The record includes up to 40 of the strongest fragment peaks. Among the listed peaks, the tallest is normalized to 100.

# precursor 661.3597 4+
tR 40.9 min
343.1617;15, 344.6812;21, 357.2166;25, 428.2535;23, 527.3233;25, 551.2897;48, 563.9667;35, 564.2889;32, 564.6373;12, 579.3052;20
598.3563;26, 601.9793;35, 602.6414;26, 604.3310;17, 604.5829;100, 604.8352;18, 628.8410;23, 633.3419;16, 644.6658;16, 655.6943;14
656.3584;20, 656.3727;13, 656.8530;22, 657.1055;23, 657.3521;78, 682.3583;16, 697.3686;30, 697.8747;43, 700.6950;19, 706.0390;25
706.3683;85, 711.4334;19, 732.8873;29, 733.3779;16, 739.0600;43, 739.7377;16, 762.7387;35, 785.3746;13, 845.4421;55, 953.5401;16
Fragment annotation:
551.29 → y5
344.68 → y6²⁺
579.31 → y10²⁺
628.84 → y11²⁺
697.37 → y12²⁺
732.89 → y13²⁺
845.44 → y15²⁺
563.97 → y15³⁺
601.98 → y16³⁺
644.67 → y17³⁺
682.36 → y18³⁺
706.04 → y19³⁺
739.06 → y20³⁺
762.74 → y21³⁺
604.33 → y22⁴⁺
357.22 → b3
428.25 → b4
527.32 → b5
598.36 → b6
711.43 → b7
953.54 → b9
656.85 → prec-H2O⁴⁺
657.11 → prec-NH3⁴⁺
697.87 → y12²⁺+i
ID: IDKAVALQNPQAHVIENLHAAAYR - 99%
Elemental formula: C117H188N36O34
Protein: Cytochrome b-c1 complex subunit 2, mitochondrial (UQCRC2, P23004)
Location: 160-183
Species: Bos taurus
Measured neutral mass: 2641.410 Da
Order taken from the database: I1-D2, P10-Q11, I15-L18, A20-R24

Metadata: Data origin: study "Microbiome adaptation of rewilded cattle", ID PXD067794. The sample originates from Bos taurus. The study examines the gut microbiome of a herd of rewilded cattle foraging on forest plants, grasses and seaweeds, using metagenomics, metaproteomics and plant DNA sequencing. Faecal samples from one collection period were analysed by metaproteomics to see which forages are digested and how microbial functions look. Sample conditions: material: feces; setting: rewilded free-ranging herd, forest and coastal foraging; extract: microbial cell protein, in-gel tryptic digest. The digesting enzyme was trypsin. Measured on timsTOF Pro.